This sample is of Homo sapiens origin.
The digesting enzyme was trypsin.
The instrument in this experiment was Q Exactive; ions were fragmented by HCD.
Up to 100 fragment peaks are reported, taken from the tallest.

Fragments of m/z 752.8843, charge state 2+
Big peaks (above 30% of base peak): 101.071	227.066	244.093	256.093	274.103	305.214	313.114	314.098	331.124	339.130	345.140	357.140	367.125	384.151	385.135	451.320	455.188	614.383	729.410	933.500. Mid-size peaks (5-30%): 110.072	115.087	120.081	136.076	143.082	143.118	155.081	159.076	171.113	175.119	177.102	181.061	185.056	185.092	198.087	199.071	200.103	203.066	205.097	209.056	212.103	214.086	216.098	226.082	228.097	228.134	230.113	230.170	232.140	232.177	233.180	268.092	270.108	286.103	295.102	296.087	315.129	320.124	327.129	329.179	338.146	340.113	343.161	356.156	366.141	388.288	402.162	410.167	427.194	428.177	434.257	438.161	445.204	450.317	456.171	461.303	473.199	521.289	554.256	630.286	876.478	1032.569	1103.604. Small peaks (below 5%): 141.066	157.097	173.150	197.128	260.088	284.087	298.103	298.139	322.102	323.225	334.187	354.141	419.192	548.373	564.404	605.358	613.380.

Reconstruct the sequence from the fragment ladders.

In neutral form, the 2+ precursor at m/z 752.8843 has a mass of 1503.754 Da.

y ladder, read from the C-terminal end, beginning with water plus a proton (19.018):
y1 451.320: +432.302 = K(+304.21)
y2 614.383: +163.063 = Y
y3 729.410: +115.027 = D
y4 876.478: +147.068 = F
y5 933.500: +57.022 = G
y6 1032.569: +99.069 = V
y7 1103.604: +71.035 = A
Difference between MH+ and the last y ion: 401.16 = a gap, not read here

b series | from N-terminus | start H+ (1.007):
b2 244.093: +243.086 = maybe D + Q, or E + N, or G + W; order not shown
b3 331.124: +87.031 = S
b4 402.162: +71.038 = A
b5 473.199: +71.037 = A

Combined: <gap 243.086>SAAVGFDYK(+304.21). These steps give only the mass of each gap.

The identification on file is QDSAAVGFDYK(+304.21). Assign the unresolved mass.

The gap of 243.086 is QD, calculated 243.086.
Total: 1503.753 Da calculated, 1503.754 Da from the precursor.

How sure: 0.99
Interpreted peaks: 451.320: y1 +K(+304.21), 614.383: y2 +Y, 729.410: y3 +D, 876.478: y4 +F, 933.500: y5 +G, 1032.569: y6 +V, 1103.604: y7 +A, 244.093: b2 +QD, 331.124: b3 +S, 402.162: b4 +A, 473.199: b5 +A, 226.082: b2-H2O, 227.066: b2-NH3, 313.114: b3-H2O, 314.098: b3-NH3, 384.151: b4-H2O, 385.135: b4-NH3, 455.188: b5-H2O, 456.171: b5-NH3, 554.256: b6-H2O, 101.071: a1, 216.098: a2, 445.204: a5, 115.087: int. AA-CO, 141.066: int. SA-H2O, 143.082: int. AA, 143.118: int. AV-CO, 157.097: int. VG, 159.076: int. SA, 171.113: int. AV, 177.102: int. GF-CO, 185.056: int. DS-H2O, 203.066: int. DS, 205.097: int. GF, 212.103: int. SAA-H2O, 228.134: int. AVG, 230.113: int. SAA, 256.093: int. DSA-H2O, 274.103: int. DSA, 320.124: int. GFD, 345.140: int. DSAA, 419.192: int. VGFD, 120.081: imm. F, 136.076: imm. Y, 305.214: whole tag